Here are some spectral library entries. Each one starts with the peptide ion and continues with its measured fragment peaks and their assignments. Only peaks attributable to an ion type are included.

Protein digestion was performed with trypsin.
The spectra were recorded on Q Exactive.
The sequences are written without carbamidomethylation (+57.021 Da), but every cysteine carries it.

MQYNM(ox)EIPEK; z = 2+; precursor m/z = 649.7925
101.0711; 3 imm(Q)
104.0533; 62 imm(M)
129.1026; 24 y1-18
130.0865; 9 y1-17
136.0761; 12 imm(Y)
147.1130; 16 y1
199.1079; 8 internal PE-28
227.1030; 15 internal PE
243.0806; 11 b2-17
258.1453; 5 y2-18
260.1068; 30 b2
262.0863; 5 internal NM(ox)
276.1564; 8 y2
277.0858; 3 internal M(ox)E
278.1140; 2 internal YN
355.1989; 6 y3-18
373.2087; 100 y3
390.1725; 2 internal M(ox)EI
391.1302; 11 internal NM(ox)E
423.1714; 2 b3
425.1490; 5 internal YNM(ox)
486.2923; 14 y4
504.2132; 7 internal NM(ox)EI
554.1942; 15 internal YNM(ox)E
615.3412; 3 y5
698.3687; 2 y6-64
762.3737; 3 y6
812.4124; 4 y7-64
876.4128; 6 y7
975.4742; 16 y8-64
1039.4753; 20 y8
1149.5273; 4 y9-18
Posterior probability: 99%